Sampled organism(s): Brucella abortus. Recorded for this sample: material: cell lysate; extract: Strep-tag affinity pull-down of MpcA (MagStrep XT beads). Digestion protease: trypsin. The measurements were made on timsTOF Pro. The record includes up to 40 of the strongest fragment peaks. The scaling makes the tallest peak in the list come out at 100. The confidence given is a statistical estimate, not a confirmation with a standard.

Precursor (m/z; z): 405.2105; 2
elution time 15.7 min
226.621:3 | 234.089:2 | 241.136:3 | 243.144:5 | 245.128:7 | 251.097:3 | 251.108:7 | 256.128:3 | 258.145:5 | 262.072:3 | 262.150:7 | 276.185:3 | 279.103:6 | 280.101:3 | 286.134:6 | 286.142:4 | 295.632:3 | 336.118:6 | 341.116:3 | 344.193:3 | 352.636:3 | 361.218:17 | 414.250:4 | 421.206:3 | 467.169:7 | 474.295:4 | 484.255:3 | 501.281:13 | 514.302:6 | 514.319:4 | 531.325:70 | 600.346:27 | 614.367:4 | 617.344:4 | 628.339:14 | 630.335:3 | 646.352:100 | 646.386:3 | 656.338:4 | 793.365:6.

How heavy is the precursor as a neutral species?
Subtract 1.00728 from the m/z and multiply the result by 2: 808.406 Da.

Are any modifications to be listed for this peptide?
None.

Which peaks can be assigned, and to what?
262.150 -> y2; 361.218 -> y3; 474.295 -> y4; 531.325 -> y5; 646.352 -> y6; 279.103 -> b2; 336.118 -> b3; 245.128 -> y2-17; 344.193 -> y3-17; 514.302 -> y5-17; 628.339 -> y6-18; 286.142 -> internal DGL

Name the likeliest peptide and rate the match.
1. YDGLVSR (confident)

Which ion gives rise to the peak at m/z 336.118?
m/z 336.118 represents b3, namely the first 3 residues (YDG), charge 1+.

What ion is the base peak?
What appears at m/z 646.352 is y6, namely the last 6 residues (DGLVSR), charge 1+.